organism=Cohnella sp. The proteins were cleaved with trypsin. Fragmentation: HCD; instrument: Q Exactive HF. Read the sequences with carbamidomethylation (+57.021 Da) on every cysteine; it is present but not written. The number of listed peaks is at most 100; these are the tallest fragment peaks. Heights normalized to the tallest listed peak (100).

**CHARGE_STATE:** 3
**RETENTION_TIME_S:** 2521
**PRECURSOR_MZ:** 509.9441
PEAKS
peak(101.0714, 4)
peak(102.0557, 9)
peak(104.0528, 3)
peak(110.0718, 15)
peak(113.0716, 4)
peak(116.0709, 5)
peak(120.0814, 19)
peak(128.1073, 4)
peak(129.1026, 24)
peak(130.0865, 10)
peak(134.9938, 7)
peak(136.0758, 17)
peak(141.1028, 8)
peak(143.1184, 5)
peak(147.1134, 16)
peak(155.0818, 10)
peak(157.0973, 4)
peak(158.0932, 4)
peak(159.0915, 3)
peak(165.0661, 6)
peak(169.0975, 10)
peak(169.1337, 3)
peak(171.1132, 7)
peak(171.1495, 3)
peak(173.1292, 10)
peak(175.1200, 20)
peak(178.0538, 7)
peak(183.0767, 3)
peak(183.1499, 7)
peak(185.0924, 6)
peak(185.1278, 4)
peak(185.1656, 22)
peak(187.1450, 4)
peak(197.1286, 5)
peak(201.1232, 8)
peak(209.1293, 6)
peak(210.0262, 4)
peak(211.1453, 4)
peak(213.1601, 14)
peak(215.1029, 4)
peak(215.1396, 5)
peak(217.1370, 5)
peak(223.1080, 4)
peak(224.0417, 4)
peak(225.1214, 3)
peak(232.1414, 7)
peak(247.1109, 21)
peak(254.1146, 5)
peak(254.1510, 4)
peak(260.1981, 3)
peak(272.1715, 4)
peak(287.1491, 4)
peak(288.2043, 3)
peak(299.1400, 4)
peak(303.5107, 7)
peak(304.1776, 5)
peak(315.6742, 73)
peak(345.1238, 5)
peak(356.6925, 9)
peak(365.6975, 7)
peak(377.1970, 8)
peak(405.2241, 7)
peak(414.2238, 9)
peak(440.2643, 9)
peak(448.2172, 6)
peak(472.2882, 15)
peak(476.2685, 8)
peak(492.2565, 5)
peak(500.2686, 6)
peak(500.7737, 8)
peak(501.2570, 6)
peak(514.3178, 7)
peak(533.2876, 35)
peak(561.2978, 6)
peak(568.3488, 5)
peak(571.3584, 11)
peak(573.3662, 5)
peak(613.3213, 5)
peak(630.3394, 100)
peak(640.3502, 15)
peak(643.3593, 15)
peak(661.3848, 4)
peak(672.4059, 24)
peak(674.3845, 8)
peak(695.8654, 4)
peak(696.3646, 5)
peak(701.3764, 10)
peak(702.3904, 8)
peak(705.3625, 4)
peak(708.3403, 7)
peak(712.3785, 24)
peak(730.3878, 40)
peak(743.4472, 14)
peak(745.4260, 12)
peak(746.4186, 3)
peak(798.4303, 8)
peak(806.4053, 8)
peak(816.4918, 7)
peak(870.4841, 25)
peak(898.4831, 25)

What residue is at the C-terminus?
It is arginine (R).

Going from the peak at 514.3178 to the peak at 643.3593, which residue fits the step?
It works out to 129.0415, which fits glutamate (E) (residue mass 129.0426).

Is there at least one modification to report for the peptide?
The answer is no.

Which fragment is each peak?
102.0557 imm. E
104.0528 imm. M
120.0814 imm. F
129.1026 GV-CO internal
141.1028 PA-CO internal
155.0818 PG internal
157.0973 GV internal
158.0932 y1-NH3
169.0975 PA internal
175.1200 y1
183.1499 PI-CO internal
185.0924 SP internal
211.1453 PI internal
254.1510 PGV internal
287.1491 b2-NH3
304.1776 b2
315.6742 y6++
356.6925 b6-H2O++
365.6975 b6++
377.1970 y3
405.2241 b7-H2O++
414.2238 b7++
476.2685 y4
514.3178 b4
533.2876 y5
613.3213 y6-NH3
630.3394 y6
643.3593 b5
701.3764 y7
702.3904 a6
712.3785 b6-H2O
730.3878 b6
798.4303 y8
870.4841 a8
898.4831 b8

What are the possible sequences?
- FRPIESPAPGVMAR [99%]

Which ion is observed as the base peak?
The signal at m/z 630.3394 is annotated y6: the last 6 residues (PGVMAR), charge 1+.

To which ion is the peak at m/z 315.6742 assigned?
Assignment for m/z 315.6742: y6++, i.e. the last 6 residues (PGVMAR), charge 2+.

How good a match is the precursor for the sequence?
Error +5.0 ppm vs. calculated m/z 509.9415.

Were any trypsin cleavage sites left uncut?
No missed sites.